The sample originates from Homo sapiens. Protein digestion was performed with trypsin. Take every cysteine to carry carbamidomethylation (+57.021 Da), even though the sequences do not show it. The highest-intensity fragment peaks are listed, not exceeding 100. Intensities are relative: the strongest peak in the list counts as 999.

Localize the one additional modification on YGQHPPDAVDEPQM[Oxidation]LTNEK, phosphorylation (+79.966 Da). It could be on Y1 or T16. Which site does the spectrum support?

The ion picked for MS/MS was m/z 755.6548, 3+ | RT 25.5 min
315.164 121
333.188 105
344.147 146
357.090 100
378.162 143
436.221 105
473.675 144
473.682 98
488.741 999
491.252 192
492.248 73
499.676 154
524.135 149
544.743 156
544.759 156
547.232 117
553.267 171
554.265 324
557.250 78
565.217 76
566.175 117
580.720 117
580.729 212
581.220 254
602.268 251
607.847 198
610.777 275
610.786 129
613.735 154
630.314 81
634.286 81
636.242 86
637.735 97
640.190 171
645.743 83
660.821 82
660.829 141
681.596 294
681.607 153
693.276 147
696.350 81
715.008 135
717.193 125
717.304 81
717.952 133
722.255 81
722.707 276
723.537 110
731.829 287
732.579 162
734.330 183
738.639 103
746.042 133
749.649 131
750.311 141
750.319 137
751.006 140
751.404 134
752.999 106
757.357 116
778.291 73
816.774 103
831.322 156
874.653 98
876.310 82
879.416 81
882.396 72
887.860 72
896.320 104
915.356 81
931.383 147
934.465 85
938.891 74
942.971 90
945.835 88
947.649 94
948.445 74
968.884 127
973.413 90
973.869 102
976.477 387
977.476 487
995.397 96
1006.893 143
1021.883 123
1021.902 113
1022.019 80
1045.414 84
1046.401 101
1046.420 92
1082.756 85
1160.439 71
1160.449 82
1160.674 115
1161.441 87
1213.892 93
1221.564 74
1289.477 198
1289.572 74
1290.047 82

When tested against y8++ at 488.741, y10++ at 610.777 and y8+ at 976.477, the placement at Y1 holds and the placement at T16 does not. The site of modification is Y1; the peptide is Y[Phospho]GQHPPDAVDEPQM[Oxidation]LTNEK.

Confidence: 99%
Annotation:
488.741: y8++
976.477: y8+
610.777: y10++
602.268: y10-NH3++
1289.477: b11+
734.330: y6-NH3+
553.267: y9++
544.743: y9-NH3++
831.322: b14++
344.147: int(VDE)
473.675: b8++
749.649: precursor-H2O+++
566.175: b4+
580.720: b10++
995.397: b17++
1046.420: b9+ iso1
1161.441: b10+ iso1
636.242: b11-H2O++
1045.414: b9+
879.416: y7+
887.860: b15++
1160.439: b10+